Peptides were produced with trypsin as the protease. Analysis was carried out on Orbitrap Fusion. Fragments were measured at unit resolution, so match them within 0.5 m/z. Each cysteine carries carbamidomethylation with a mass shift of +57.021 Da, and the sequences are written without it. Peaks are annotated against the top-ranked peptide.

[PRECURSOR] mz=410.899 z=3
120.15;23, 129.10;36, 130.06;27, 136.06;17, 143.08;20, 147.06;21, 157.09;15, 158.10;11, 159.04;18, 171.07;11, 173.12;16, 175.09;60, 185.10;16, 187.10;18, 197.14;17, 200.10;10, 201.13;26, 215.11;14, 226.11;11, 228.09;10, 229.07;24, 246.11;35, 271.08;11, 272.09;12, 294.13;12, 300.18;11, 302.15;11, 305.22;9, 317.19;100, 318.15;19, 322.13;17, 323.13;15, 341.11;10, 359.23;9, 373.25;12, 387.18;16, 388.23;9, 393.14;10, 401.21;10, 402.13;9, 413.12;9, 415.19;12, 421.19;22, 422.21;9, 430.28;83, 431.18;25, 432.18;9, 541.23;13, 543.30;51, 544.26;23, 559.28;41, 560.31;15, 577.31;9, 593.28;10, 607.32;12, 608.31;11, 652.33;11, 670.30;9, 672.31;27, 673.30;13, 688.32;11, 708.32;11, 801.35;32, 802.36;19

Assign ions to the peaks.
317.19 = y3 | 430.28 = y4 | 175.09 = y1 | 543.30 = b5 | 559.28 = y5 | 246.11 = y2 | 801.35 = b7 or y7 | 672.31 = b6 | 431.18 = y4 13C | 229.07 = y2-NH3 | 544.26 = b5 13C | 120.15 = F immonium | 187.10 = b3²⁺ | 157.09 = y1-H2O | 560.31 = y5 13C | 673.30 = b6 13C | 272.09 = b5²⁺ | 373.25 = b3 | 226.11 = b2 | 688.32 = y6 | 401.21 = y7²⁺ or b7²⁺ | 228.09 = y2-H2O

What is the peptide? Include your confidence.
1. KPFGLEELAAR (99%)